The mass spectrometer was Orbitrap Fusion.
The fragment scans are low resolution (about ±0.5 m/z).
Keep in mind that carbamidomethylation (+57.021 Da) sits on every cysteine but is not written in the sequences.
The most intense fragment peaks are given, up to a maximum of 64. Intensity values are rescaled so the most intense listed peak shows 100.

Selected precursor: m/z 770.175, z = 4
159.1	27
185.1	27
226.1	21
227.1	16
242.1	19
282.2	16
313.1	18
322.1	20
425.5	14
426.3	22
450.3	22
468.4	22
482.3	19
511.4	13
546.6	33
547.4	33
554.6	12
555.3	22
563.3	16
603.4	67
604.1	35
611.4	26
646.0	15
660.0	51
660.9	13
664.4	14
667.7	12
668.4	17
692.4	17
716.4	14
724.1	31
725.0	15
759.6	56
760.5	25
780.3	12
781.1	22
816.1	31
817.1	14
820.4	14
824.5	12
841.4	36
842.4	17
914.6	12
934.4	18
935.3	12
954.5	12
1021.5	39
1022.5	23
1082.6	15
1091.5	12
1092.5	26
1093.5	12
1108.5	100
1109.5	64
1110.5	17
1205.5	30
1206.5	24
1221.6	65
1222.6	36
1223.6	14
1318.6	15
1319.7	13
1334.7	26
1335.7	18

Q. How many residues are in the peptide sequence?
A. 26 residues long.

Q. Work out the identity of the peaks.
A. {"imm(W)": 159.1, "y1": 185.1, "y4²⁺": 282.2, "y2": 322.1, "y3": 450.3, "b8²⁺": 482.3, "y8²⁺": 511.4, "y4": 563.3, "b10²⁺": 603.4, "y10²⁺": 611.4, "b11²⁺": 660.0, "y5": 692.4, "b12²⁺": 716.4, "y13²⁺": 759.6, "b13²⁺": 780.3, "b14²⁺": 816.1, "y6": 820.4, "y7": 934.4, "y7 isotope": 935.3, "y8": 1021.5, "y8 isotope": 1022.5, "y9-NH3": 1091.5, "y9": 1108.5, "y9 isotope": 1109.5, "b10": 1205.5, "b10 isotope": 1206.5, "y10": 1221.6, "y10 isotope": 1222.6, "b11": 1318.6, "b11 isotope": 1319.7, "y11": 1334.7, "y11 isotope": 1335.7}

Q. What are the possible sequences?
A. IPQVTTHWLEILQALLLSSNQELQHR(+10) - 0.99

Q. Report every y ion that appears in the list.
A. y1, y2, y3, y4, y5, y6, y7, y8, y9, y10, y11 and y13.

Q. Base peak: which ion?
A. The peak at m/z 1108.5 is y9: the last 9 residues (SSNQELQHR), charge 1+.

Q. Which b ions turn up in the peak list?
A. b8, b10, b11, b12, b13 and b14.

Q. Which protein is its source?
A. Protein unc-45 homolog A (UNC45A, Q9H3U1), residues 856 to 881.